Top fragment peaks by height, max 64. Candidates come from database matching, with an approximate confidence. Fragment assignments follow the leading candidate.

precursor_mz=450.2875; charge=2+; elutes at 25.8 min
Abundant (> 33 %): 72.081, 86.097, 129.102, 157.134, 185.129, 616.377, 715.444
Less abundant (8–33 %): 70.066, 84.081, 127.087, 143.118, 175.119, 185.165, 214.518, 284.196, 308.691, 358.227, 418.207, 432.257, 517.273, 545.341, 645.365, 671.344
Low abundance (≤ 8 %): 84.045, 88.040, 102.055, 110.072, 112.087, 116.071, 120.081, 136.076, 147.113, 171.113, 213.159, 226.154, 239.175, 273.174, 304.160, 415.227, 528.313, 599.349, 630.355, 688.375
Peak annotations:
175.12 y1 +R
304.16 y2 +E
432.26 y3 +K
545.34 y4 +L
273.17 y4^2+
616.38 y5 +A
308.69 y5^2+
715.44 y6 +V
358.23 y6^2+
185.13 b2 +AI
284.20 b3 +V
415.23 y3-NH3
528.31 y4-NH3
599.35 y5-NH3
157.13 a2
143.12 int(VA-CO)
171.11 int(VA)
185.17 int(IV-CO)
213.16 int(IV)
72.08 V immonium
84.05 E-H2O immonium
84.08 K-NH3 immonium
86.10 L/I immonium
102.06 E immonium
112.09 R-NH3 immonium
Proposed sequence: AIVALKER (prob. 99%)
Modified residues: none; Calculated monoisotopic mass: 898.5600 Da; Bond coverage: 6 of 7; Observed mass: 898.560 Da

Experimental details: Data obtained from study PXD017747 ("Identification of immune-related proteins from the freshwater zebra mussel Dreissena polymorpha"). Species sampled: Dreissena polymorpha. Enzyme: trypsin. The data come from Q Exactive HF.